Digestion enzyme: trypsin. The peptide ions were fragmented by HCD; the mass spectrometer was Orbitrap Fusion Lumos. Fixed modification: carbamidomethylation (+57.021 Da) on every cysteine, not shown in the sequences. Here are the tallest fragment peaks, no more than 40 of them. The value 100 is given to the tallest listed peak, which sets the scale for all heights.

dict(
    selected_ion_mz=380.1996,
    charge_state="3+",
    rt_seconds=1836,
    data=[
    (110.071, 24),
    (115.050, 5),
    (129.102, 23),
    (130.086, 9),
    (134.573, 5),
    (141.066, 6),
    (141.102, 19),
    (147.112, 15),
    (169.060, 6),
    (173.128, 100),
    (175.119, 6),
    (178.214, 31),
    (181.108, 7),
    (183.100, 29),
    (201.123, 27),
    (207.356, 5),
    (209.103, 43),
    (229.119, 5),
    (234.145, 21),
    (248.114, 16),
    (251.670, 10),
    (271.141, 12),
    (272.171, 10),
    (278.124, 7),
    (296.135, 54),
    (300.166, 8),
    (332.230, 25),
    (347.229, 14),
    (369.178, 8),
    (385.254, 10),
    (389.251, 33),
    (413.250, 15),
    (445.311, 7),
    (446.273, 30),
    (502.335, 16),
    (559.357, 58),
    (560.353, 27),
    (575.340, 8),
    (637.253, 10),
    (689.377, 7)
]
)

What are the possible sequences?
* HASPEDIK[GG]K, probability 0.98

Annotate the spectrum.
110.071 (immonium H) | 129.102 (y1-18) | 130.086 (y1-17) | 147.112 (y1) | 181.108 (a2) | 209.103 (b2) | 251.670 (y3^2) | 278.124 (b3-18) | 296.135 (b3) | 389.251 (y2) | 502.335 (y3) | 637.253 (b6)

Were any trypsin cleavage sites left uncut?
No missed cleavages.

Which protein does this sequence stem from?
DnaJ homolog subfamily B member 6 (DNAJB6, O75190), residues 13 to 21.

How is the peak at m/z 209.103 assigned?
What appears at m/z 209.103 is b2, namely the first 2 residues (HA), charge 1+.